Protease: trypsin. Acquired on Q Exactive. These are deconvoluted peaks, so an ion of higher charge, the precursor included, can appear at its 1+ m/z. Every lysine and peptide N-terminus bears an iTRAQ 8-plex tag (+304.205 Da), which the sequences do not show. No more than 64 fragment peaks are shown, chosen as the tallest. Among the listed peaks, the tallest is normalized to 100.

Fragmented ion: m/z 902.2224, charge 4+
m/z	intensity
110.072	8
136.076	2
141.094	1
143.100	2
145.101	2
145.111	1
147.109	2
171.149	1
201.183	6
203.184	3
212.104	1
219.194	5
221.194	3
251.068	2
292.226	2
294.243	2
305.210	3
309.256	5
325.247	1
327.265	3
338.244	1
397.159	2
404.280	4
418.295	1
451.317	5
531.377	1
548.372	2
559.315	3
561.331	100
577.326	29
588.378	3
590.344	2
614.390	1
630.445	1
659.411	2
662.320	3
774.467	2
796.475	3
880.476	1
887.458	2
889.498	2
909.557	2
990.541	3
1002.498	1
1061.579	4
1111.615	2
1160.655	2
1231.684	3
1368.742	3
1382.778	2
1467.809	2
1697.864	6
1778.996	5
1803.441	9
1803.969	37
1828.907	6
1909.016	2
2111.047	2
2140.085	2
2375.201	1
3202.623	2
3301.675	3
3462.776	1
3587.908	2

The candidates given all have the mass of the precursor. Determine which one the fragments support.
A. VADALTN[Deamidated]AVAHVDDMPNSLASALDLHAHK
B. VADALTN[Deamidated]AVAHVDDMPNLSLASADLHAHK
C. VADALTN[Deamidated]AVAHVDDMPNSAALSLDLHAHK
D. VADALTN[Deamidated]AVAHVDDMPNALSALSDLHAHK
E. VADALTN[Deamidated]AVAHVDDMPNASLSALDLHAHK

The peptide is VADALTN[Deamidated]AVAHVDDMPNALSALSDLHAHK (D). Matched b and y ion counts: 20 for A, 20 for B, 20 for C, 23 for D and 21 for E.

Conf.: 98%
Peak labels: imm H at 110.072; tag ion at 305.210; b1 at 404.280; y1 at 451.317; y2 at 588.378; b3 at 590.344; y3 at 659.411; b5 at 774.467; y4 at 796.475; y14^2 at 889.498; y5 at 909.557; b7 at 990.541; b8 at 1061.579; y7 at 1111.615; b9 at 1160.655; b10 at 1231.684; b11 at 1368.742; y10 at 1382.778; b12 at 1467.809; b14 at 1697.864; p^2 at 1803.441; b15 at 1828.907; y15 at 1909.016; b18 at 2111.047; y19 at 2375.201; y28 at 3202.623